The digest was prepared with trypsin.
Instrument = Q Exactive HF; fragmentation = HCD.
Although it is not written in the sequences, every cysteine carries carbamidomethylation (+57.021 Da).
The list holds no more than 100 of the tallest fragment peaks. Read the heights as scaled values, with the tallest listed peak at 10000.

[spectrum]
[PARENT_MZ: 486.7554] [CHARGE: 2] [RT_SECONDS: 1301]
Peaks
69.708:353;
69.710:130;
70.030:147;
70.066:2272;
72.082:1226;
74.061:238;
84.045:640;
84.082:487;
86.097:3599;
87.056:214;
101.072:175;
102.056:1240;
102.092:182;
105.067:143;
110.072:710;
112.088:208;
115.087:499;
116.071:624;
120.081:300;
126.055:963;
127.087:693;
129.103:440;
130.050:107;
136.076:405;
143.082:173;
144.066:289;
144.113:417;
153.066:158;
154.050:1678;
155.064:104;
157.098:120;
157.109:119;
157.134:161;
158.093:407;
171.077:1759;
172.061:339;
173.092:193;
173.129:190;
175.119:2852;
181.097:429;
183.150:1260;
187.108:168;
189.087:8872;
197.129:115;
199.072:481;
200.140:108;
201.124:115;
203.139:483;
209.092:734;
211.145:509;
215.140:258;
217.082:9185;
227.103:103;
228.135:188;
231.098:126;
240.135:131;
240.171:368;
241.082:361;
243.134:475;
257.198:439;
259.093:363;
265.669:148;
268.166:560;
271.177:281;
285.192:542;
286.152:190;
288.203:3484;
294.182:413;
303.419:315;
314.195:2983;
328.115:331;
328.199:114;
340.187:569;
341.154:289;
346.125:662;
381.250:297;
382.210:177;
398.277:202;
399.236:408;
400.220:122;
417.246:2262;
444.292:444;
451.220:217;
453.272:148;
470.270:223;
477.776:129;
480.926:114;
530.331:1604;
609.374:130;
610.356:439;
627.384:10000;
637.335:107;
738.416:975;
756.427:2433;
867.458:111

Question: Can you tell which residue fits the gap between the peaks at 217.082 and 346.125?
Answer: The two peaks differ by 129.043; this matches glutamate (E), residue mass 129.043.

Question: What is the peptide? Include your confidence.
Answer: SEEPIELR [confident, 99%]

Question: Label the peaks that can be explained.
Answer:
175.119: y1+
288.203: y2+
417.246: y3+
530.331: y4+
265.669: y4++
627.384: y5+
314.195: y5++
756.427: y6+
217.082: b2+
346.125: b3+
157.109: y1-H2O+
158.093: y1-NH3+
271.177: y2-NH3+
399.236: y3-H2O+
400.220: y3-NH3+
609.374: y5-H2O+
610.356: y5-NH3+
738.416: y6-H2O+
867.458: y7-H2O+
199.072: b2-H2O+
328.115: b3-H2O+
189.087: a2+
183.150: internal-PI-CO
209.092: internal-EP-H2O
211.145: internal-PI
215.140: internal-IE-CO
227.103: internal-EP
231.098: internal-EE-CO
241.082: internal-EE-H2O
243.134: internal-IE
259.093: internal-EE
340.187: internal-EPI
453.272: internal-PIEL
70.066: imm(P)
84.045: imm(E-H2O)
86.097: imm(L/I)
102.056: imm(E)
112.088: imm(R-NH3)